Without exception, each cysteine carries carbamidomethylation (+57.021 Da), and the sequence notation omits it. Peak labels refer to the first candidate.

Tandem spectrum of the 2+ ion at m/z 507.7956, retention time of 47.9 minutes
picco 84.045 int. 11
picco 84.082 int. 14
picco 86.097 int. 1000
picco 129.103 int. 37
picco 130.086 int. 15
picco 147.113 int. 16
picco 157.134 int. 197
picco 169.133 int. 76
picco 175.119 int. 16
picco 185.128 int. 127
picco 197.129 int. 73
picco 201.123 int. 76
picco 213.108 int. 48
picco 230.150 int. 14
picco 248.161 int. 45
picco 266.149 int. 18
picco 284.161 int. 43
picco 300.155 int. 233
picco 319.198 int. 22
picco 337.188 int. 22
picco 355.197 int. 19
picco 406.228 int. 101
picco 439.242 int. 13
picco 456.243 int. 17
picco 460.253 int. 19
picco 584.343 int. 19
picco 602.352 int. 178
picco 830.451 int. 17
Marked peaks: 84.08: imm(K-NH3) | 86.10: imm(L/I) | 129.10: y1-H2O | 130.09: y1-NH3 | 147.11: y1 | 157.13: a2 | 169.13: int(PV-CO) | 185.13: b2 | 197.13: int(PV) | 230.15: y2-H2O | 248.16: y2 | 266.15: int(PVS-H2O) | 284.16: int(PVS) | 300.16: b3 | 319.20: y3 | 355.20: int(PVSA) | 406.23: y4 | 456.24: int(PVSAT) | 584.34: y6-H2O | 602.35: y6 | 830.45: y8
Assignment: IADIPVSATK
P(correct): 0.99
Alternative assignments: none in contention
Mods: none
Monoisotopic mass: 1013.5757 Da
Precursor mass error: +0.9 ppm
Backbone bonds with an ion: 7 of 9

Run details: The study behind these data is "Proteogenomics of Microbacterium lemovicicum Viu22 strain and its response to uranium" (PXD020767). Source species: Microbacterium sp. LEw-1055. Peptides were generated by digestion with trypsin. Instrument: Q Exactive HF.